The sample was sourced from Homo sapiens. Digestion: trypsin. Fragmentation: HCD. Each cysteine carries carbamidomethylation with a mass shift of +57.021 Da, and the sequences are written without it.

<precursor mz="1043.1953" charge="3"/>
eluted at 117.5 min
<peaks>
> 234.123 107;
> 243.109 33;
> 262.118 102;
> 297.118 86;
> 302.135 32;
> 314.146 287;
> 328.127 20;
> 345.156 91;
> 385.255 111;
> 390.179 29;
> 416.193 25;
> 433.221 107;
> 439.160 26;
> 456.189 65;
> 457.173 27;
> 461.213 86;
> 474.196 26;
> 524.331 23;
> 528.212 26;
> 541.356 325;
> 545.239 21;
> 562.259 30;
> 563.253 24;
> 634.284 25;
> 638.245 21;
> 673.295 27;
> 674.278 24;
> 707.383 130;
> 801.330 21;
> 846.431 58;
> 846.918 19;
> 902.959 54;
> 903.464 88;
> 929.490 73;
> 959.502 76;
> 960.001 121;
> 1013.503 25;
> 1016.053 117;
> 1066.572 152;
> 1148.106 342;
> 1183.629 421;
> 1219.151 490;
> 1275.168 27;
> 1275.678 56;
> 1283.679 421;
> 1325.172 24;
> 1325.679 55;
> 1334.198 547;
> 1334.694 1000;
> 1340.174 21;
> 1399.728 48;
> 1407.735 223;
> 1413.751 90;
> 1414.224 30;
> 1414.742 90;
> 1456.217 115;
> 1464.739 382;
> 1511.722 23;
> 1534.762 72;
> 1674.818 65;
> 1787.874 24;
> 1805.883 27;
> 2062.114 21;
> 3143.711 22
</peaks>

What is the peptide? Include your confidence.
  AQNFTEAAYTLLLYDELLEWSDRPLR (confidence 99%)

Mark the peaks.
234.123: int NF-CO, 243.109: int QN, 262.118: int NF, 297.118: b(3)-NH3+, 302.135: int TEA, 314.146: b(3)+, 385.255: y(3)+, 390.179: int QNF, 433.221: a(4)+, 461.213: b(4)+, 524.331: y(4)-NH3+, 541.356: y(4)+, 545.239: b(5)-NH3+, 562.259: b(5)+, 673.295: b(6)-H2O+, 674.278: b(6)-NH3+, 707.383: y(11)++, 846.431: y(13)++, 902.959: y(14)++, 903.464: y(14)++ M+1, 929.490: y(7)+, 959.502: y(15)++, 960.001: y(15)++ M+1, 1016.053: y(16)++, 1066.572: y(17)++, 1148.106: y(18)++, 1183.629: y(19)++, 1219.151: y(20)++, 1275.168: y(21)-NH3++, 1275.678: y(21)-NH3++ M+1, 1283.679: y(21)++, 1325.172: y(22)-H2O++, 1325.679: y(22)-NH3++, 1334.198: y(22)++, 1334.694: y(22)++ M+1, 1407.735: y(23)++, 1413.751: y(11)+, 1456.217: y(24)-NH3++, 1464.739: y(24)++, 1511.722: y(12)-NH3+, 1674.818: y(13)-NH3+, 1787.874: y(14)-NH3+

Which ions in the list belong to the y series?
y3, y4, y7, y11, y13, y14, y15, y16, y17, y18, y19, y20, y21, y22, y23 and y24.